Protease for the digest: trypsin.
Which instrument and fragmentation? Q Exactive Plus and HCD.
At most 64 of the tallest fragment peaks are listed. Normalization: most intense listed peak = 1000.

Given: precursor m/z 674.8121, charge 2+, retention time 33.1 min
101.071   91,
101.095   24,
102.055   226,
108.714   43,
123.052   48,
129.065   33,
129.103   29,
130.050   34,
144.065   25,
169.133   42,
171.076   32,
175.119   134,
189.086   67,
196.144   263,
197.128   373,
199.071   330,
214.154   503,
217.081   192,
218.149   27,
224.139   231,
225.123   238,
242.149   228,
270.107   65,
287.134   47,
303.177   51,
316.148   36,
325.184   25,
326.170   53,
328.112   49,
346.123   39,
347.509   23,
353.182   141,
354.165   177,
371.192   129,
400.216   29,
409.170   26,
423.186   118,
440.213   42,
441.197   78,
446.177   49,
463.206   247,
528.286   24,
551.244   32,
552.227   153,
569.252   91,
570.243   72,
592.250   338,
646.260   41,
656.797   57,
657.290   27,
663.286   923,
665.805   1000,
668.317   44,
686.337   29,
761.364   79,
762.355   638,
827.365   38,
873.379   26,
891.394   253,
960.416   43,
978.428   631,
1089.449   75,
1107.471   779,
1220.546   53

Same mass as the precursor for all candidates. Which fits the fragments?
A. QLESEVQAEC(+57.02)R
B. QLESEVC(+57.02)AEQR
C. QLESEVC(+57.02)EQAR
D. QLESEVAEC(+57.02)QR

Chosen: D (QLESEVAEC(+57.02)QR).

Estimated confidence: secure, 99%
Labelled peaks:
- 101.071: a1
- 102.055: Imm-E
- 175.119: y1
- 189.086: int ES-CO
- 199.071: int ES-H2O
- 214.154: a2
- 217.081: int ES
- 224.139: b2-H2O
- 225.123: b2-NH3
- 242.149: b2
- 303.177: y2
- 316.148: int SEV
- 328.112: int ESE-H2O
- 346.123: int ESE
- 353.182: b3-H2O
- 354.165: b3-NH3
- 371.192: b3
- 440.213: b4-H2O
- 441.197: b4-NH3
- 446.177: y3-NH3
- 463.206: y3
- 569.252: b5-H2O
- 570.243: b5-NH3
- 592.250: y4
- 646.260: y5-NH3
- 663.286: y5
- 665.805: prec-H2O²⁺
- 668.317: b6-H2O
- 686.337: b6
- 762.355: y6
- 873.379: y7-H2O
- 891.394: y7
- 960.416: y8-H2O
- 978.428: y8
- 1107.471: y9
- 1220.546: y10